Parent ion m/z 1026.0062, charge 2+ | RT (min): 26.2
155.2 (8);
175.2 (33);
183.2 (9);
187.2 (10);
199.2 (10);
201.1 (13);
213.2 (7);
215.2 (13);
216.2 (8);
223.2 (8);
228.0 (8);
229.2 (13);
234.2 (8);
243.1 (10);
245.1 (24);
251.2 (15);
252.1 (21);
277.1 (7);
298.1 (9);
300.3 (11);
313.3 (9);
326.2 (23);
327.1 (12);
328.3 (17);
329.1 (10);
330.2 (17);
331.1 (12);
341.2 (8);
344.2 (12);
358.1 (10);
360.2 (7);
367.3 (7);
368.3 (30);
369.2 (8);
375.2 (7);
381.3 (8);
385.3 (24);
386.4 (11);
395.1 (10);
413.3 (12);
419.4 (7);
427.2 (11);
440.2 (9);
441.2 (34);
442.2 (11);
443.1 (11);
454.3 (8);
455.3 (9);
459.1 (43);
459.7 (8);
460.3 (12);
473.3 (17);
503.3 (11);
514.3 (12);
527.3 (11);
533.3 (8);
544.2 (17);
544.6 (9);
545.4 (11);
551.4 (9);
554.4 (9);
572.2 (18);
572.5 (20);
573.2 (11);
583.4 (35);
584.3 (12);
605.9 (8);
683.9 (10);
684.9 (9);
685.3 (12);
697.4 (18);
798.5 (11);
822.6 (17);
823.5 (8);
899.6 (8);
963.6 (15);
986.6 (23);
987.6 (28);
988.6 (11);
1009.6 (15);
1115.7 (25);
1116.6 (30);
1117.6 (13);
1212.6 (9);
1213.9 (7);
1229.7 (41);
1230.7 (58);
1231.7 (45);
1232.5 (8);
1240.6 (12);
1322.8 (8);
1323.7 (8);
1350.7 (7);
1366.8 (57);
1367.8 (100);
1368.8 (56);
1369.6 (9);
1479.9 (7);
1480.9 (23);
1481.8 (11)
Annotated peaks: y1 at 175.2, b2 at 245.1, b3-H2O at 326.2, b3 at 344.2, y3-H2O at 367.3, y3-NH3 at 368.3, y3-NH3 M+1 at 369.2, y3 at 385.3, b4-H2O at 441.2, b4-H2O M+1 at 442.2, b4 at 459.1, a5 at 544.2, b5 at 572.2, y5 at 583.4, y5 M+1 at 584.3, y12^2 at 683.9, b6 at 685.3, y6 at 697.4, y7 at 798.5, b7 at 822.6, b7 M+1 at 823.5, y8 at 899.6, y9 at 986.6, y10 at 1115.7, y11-NH3 at 1212.6, y11 at 1229.7, y12 at 1366.8, y13 at 1479.9
Proposed sequence: EDVDLIHNESTTNPTPIR
Certainty: 99%
Theoretical neutral mass: 2049.9967 Da
Cleavages seen: 14 of 17
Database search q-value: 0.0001
Protein match: Uncharacterized protein LOC410829 isoform X1 (LOC410829, A0A7M7MWZ2)
Location: 3229-3246
Neutral mass: 2049.998 Da
Order not shown by the fragments: E1-D2, P14-T15, P16-I17

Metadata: This sample is of Apis mellifera origin. Conditions of this sample: material: hemocytes; extract: cell-surface tryptic shaving peptides. Protease for the digest: trypsin. Acquisition details: instrument Orbitrap Exploris 240, fragmentation HCD. Fragment tolerance: 0.5 m/z.